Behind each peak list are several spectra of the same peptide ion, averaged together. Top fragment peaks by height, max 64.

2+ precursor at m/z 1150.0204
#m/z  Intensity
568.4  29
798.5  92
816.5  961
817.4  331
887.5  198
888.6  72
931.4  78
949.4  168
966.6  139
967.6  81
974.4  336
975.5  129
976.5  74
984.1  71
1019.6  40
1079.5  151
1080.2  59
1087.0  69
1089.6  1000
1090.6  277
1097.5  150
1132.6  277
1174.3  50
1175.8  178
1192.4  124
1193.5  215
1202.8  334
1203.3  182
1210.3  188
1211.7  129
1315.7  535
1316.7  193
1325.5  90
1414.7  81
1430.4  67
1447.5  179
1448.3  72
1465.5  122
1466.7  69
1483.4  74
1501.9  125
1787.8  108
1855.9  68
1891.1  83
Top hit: SC(cam)TYGNDSVLIDSAPYFFSR (high)
Chemical formula: C102H147N25O34S
Theoretical neutral mass: 2298.0263 Da
Matched intensity: 74%
Organism: Schizosaccharomyces pombe
Marked peaks: 798.5 [b7 or y6-H2O] | 816.5 [y6] | 817.4 [y6 M+1] | 887.5 [y7] | 888.6 [y7 M+1] | 966.6 [b9-H2O] | 967.6 [b9-H2O M+1] | 974.4 [y8] | 975.5 [y8 M+1] | 1079.5 [b10-H2O] | 1089.6 [y9] | 1090.6 [y9 M+1] | 1097.5 [b10] | 1192.4 [b11-H2O] | 1193.5 [b11-NH3] | 1202.8 [y10] | 1315.7 [y11] | 1316.7 [y11 M+1] | 1325.5 [b12] | 1414.7 [y12] | 1465.5 [b14-H2O] | 1501.9 [y13] | 1787.8 [y16] | 1891.1 [b17]

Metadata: Taxon: Schizosaccharomyces pombe. Fragmentation was carried out by CID. Fragment tolerance: 0.5 m/z.